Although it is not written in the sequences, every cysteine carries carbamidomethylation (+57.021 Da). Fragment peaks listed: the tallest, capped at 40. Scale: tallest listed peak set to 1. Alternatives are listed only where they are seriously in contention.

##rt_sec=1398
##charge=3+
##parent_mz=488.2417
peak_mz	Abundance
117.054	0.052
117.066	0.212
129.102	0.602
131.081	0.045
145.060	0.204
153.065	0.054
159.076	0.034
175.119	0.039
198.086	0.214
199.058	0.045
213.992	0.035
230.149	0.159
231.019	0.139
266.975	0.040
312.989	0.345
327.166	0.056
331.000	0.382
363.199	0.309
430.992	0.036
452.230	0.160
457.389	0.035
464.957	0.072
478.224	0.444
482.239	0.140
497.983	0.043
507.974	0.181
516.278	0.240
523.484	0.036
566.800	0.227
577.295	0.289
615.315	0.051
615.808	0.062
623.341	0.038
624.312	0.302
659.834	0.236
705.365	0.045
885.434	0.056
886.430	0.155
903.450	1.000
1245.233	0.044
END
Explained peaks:
903.450,y8
478.224,y4
363.199,y3
624.312,y11++
577.295,y5
516.278,y9++
659.834,y12++
566.800,y10++
198.086,b3-H2O
117.066,a2
145.060,b2
452.230,y8++
230.149,int(TK)
886.430,b9
482.239,precursor-H2O+++
615.808,y11-NH3++
327.166,int(PTQ)
885.434,y8-H2O
615.315,y11-H2O++
131.081,int(SA-CO)
175.119,y1
159.076,int(SA)
Candidates:
1. GSADTKPTQVDTSR 99%
Intensity explained: 68%
Cleavages seen: 9 of 13
Observed mass: 1461.703 Da

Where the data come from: This one is from Homo sapiens. Which fragmentation method? HCD.